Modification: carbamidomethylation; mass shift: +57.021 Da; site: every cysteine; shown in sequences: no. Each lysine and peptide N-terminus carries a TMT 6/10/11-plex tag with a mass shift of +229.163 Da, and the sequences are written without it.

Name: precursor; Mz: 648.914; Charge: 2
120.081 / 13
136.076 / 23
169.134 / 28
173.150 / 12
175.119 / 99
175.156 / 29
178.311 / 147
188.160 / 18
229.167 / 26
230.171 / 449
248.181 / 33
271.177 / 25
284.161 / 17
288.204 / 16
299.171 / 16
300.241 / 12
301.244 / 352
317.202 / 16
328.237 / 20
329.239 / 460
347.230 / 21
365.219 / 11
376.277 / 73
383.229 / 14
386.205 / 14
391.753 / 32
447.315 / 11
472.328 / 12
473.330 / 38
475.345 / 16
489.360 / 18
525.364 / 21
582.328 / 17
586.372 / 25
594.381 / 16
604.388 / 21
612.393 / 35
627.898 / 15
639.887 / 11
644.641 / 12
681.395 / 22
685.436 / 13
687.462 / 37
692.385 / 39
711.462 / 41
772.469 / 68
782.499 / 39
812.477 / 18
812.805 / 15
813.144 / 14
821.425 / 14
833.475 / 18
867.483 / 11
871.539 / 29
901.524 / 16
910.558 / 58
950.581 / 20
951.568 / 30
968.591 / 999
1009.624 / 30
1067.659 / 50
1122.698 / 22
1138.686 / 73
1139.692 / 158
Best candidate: VPVSVAQVIR (near certain, 99%)
Formula: C56[13C]4H106N15[15N]O15
Explained intensity: 71%
Cleavages seen: 9 of 9
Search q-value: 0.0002
Measured neutral mass: 1295.813 Da
Peaks accounted for:
| m/z | ion |
|---|---|
| 175.119 | y1 |
| 230.171 | whole tag |
| 271.177 | y2-17 |
| 284.161 | internal PVS |
| 288.204 | y2 |
| 299.171 | internal VAQ |
| 301.244 | a1 |
| 329.239 | b1 |
| 383.229 | internal PVSV |
| 386.205 | internal SVAQ |
| 525.364 | b3 |
| 582.328 | internal PVSVAQ |
| 586.372 | y5 |
| 594.381 | b4-18 |
| 612.393 | b4 |
| 685.436 | y6 |
| 711.462 | b5 |
| 772.469 | y7 |
| 782.499 | b6 |
| 871.539 | y8 |
| 910.558 | b7 |
| 950.581 | y9-18 |
| 951.568 | y9-17 |
| 968.591 | y9 |
| 1009.624 | b8 |

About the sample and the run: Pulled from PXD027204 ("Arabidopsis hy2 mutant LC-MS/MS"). Taxon: Arabidopsis thaliana. Sample conditions: strain: Col-4; material: seedlings; genotype: wild type; medium: half-strength Murashige and Skoog, 1% sucrose, agar; fraction: 5. The proteins had been digested by trypsin. Instrument = Orbitrap Fusion Lumos; fragmentation = HCD.